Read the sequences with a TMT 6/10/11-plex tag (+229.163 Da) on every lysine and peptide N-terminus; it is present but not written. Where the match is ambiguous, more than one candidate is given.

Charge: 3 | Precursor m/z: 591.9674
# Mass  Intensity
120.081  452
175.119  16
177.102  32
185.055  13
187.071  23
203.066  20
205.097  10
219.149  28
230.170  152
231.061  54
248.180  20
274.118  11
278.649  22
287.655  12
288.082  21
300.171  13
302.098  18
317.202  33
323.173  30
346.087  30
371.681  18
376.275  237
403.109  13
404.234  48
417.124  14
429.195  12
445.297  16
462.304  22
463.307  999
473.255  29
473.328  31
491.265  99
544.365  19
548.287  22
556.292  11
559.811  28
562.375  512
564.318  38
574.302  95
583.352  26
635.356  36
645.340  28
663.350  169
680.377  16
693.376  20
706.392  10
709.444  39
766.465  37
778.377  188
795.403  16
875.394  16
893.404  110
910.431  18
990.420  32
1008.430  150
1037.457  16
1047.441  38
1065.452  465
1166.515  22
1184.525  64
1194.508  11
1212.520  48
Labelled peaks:
376.275 y1 +K
463.307 y2 +S
562.375 y3 +V
709.444 y4 +F
766.465 y5 +G
317.202 b1 +S
404.234 b2 +S
491.265 b3 +S
663.350 b5 +TA
778.377 b6 +D
893.404 b7 +D
1008.430 b8 +D
1065.452 b9 +G
1212.520 b10 +F
445.297 y2-H2O
544.365 y3-H2O
473.255 b3-H2O
574.302 b4-H2O
645.340 b5-H2O
875.394 b7-H2O
990.420 b8-H2O
1047.441 b9-H2O
1194.508 b10-H2O
635.356 a5
1037.457 a9
1184.525 a10
177.102 GF-CO internal
187.071 AD internal
203.066 DD-CO internal
205.097 GF internal
231.061 DD internal
288.082 DDG internal
302.098 ADD internal
346.087 DDD internal
403.109 DDDG internal
417.124 ADDD internal
120.081 F immonium
230.170 intact tag
Peptide call: SSSTADDDGFVSK
Chance of being right: 0.99
Runners-up: none
Modifications: only the fixed ones
Formula: C69[13C]8H122N16[15N]2O29
Theoretical neutral mass: 1772.8834 Da
Explained intensity: 90%
Cleavages seen: 11 of 12
Protein: Cytochrome P450 4p1 (Cyp4p1, Q9V558)
Species: Drosophila melanogaster

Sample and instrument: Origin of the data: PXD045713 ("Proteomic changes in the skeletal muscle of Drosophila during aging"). The sample was prepared from Drosophila melanogaster. Sample details: run type: fraction series; strain: w1118; material: thorax (skeletal muscle), male; mixed conditions: age 1 week and 8 weeks; fraction: 1. The proteins had been digested by trypsin. Instrument: Orbitrap Fusion; fragmentation: HCD.